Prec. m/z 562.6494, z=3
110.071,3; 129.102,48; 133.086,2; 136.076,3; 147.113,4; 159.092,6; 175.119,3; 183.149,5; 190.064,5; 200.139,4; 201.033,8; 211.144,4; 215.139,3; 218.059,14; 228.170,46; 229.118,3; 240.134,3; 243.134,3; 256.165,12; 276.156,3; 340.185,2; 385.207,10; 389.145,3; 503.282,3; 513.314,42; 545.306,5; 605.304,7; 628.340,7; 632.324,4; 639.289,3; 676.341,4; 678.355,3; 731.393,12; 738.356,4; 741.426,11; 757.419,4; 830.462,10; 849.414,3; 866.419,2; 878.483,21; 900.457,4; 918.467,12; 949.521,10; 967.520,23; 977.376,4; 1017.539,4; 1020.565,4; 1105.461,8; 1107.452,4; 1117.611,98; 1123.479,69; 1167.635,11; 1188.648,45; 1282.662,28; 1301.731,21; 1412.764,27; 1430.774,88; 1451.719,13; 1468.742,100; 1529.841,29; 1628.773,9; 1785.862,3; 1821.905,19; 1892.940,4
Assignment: (cam)-VVEIAPAAHLDPQLR
Confidence: 0.75
Other candidates: none in contention
Neutral mass: 1684.926 Da
Annotation: [(110.07, "Imm-H"), (129.10, "a1"), (175.12, "y1"), (215.14, "int EI-CO"), (228.17, "a2"), (229.12, "int VE"), (240.13, "int APA"), (243.13, "int EI"), (256.17, "b2"), (385.21, "b3"), (513.31, "y4"), (605.30, "int PAAHLD"), (628.34, "y5"), (741.43, "y6"), (878.48, "y7"), (949.52, "y8"), (1020.57, "y9"), (1117.61, "y10"), (1188.65, "y11"), (1301.73, "y12"), (1412.76, "y13-H2O"), (1430.77, "y13"), (1529.84, "y14")]

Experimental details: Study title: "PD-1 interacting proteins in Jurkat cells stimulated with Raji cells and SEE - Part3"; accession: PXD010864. This one is from Homo sapiens. Affinity purification-mass spectrometry of Twin-Strep-tagged PD-1 expressed in Jurkat T cells to define the PD-1 interactome after contact with Raji B cells, with or without PD-L1 and the superantigen SEE. Cells were lysed before or 2 and 5 min after contact, with untagged PD-1 Jurkat cells as specificity controls, in three biological replicates. The runs here are peak lists from data-dependent runs used for spectral library building. Experimental condition: strain: Jurkat T cells with Raji B cells; material: cell lysate; extract: Strep-Tactin affinity purification of PD-1 complexes. Digestion of the proteins employed trypsin. Data acquired on Orbitrap Fusion Lumos. The software merged each recognised isotope cluster into one peak at charge 1.